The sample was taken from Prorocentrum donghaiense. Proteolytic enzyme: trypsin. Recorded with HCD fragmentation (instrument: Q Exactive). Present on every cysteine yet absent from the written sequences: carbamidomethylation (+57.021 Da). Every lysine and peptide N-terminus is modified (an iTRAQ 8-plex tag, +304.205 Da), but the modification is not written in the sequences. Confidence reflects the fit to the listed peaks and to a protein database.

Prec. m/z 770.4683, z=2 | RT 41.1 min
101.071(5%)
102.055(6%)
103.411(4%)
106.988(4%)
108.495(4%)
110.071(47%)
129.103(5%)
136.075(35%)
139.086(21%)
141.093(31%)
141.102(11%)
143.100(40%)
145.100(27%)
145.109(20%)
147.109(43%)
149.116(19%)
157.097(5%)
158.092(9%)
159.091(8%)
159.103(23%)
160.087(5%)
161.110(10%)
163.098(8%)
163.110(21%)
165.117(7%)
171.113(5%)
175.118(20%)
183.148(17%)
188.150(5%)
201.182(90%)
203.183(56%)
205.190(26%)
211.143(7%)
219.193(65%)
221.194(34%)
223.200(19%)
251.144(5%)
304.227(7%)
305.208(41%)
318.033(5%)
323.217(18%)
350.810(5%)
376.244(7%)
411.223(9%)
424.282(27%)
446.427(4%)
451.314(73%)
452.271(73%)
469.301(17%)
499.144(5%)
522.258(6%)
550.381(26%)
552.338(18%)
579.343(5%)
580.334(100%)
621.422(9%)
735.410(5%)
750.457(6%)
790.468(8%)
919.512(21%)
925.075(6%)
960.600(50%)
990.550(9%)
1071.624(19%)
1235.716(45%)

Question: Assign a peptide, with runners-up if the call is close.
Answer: FQPLEAVK
Confidence: 0.98
Other possibilities: none close

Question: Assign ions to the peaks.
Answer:
101.071,imm(Q)
102.055,imm(E)
305.208,whole tag
411.223,PLEA internal
424.282,a1
451.314,y1
452.271,b1
550.381,y2
552.338,a2
580.334,b2
621.422,y3
750.457,y4
790.468,b4
919.512,b5
960.600,y6
990.550,b6

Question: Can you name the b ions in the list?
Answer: b1, b2, b4, b5 and b6.

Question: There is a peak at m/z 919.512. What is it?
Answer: Peak at m/z 919.512, assigned b5: the first 5 residues (FQPLE), charge 1+.

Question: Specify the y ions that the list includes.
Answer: y1, y2, y3, y4 and y6.

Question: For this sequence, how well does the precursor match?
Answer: The calculated m/z is 770.4714, so the error is -4.0 ppm.